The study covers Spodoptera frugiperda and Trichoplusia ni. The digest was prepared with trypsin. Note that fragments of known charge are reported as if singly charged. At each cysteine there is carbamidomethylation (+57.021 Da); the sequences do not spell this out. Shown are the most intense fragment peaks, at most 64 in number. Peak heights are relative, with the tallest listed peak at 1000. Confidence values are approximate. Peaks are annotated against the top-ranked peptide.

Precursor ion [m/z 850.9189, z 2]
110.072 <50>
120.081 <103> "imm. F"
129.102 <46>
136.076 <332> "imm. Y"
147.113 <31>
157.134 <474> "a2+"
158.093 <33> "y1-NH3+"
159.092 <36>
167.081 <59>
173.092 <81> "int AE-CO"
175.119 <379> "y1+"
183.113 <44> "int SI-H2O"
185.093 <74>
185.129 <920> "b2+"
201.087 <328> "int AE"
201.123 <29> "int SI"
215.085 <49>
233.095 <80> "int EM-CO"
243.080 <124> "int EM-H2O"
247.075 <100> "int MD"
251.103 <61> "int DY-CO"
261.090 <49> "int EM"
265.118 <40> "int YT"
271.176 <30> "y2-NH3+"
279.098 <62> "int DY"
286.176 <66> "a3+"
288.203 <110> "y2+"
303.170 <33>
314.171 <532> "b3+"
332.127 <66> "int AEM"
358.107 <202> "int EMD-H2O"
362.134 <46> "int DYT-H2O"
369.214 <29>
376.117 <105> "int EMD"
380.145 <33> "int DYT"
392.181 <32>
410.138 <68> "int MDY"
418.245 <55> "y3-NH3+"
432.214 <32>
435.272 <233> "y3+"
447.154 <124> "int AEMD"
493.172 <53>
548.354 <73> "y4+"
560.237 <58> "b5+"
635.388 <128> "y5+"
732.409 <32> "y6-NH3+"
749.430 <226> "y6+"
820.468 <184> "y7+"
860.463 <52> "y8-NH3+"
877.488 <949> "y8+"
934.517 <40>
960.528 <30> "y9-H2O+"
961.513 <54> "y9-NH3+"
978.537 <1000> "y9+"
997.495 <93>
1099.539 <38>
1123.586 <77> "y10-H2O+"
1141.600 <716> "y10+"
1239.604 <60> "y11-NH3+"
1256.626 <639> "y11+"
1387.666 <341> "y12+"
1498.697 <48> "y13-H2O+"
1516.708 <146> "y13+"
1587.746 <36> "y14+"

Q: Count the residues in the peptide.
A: Residue count: 15.

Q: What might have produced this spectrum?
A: IAEMDYTGANSIFLR
Conf.: high
Runners-up: n/a

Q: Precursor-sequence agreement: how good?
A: With a calculated m/z of 850.9193, the error comes to -0.4 ppm.

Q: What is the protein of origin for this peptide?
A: Bystin (LOC118262385, A0A9R0CUB5, Spodoptera frugiperda), residues 316 to 330 (not unique: other genes encoding it, 2).

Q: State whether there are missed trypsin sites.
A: None.